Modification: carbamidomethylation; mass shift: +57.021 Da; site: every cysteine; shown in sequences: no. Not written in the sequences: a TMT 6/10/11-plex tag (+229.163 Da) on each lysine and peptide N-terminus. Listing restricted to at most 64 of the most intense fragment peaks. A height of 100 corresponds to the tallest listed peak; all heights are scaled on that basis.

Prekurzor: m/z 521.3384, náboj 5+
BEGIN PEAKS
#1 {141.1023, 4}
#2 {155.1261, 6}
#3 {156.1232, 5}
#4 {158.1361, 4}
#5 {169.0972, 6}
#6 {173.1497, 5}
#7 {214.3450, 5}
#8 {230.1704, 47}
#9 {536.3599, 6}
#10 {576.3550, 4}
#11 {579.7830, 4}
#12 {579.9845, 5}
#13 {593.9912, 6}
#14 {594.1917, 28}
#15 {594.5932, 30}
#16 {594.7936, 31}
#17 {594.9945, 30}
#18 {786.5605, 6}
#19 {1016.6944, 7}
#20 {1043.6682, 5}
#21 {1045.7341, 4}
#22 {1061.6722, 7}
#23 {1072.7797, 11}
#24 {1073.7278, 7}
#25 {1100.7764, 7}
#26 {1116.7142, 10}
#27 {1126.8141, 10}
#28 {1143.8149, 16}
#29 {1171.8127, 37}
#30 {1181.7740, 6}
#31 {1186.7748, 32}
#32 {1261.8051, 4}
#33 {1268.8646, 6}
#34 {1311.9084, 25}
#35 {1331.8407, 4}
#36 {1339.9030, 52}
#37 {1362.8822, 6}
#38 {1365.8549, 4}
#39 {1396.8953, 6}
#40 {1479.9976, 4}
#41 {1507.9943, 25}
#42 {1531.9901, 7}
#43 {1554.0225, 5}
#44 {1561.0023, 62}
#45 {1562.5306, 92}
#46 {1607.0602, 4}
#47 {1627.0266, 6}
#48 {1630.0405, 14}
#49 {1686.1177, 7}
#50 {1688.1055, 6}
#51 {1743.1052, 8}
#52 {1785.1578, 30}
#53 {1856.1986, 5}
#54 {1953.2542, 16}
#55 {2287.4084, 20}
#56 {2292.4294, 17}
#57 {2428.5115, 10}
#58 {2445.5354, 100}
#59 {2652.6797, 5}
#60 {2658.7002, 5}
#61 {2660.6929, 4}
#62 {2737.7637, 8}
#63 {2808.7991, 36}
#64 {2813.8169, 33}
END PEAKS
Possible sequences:
* KNILDSKPTANKK (60%)
Fragment ions: 1116.7142 y6, 1561.0023 y8 +SK, 786.5605 a3, 230.1704 whole tag

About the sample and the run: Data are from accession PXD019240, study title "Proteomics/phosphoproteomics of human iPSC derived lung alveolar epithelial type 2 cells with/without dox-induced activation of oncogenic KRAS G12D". Species: Homo sapiens. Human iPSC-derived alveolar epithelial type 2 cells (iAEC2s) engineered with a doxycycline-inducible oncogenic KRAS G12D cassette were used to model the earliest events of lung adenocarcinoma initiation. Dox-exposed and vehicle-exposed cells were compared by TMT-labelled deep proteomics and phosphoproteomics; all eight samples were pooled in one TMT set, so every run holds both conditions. Cleaved with trypsin. Instrument of acquisition: Q Exactive HF-X. Fragments with a clear isotope pattern were recalculated as singly charged ions.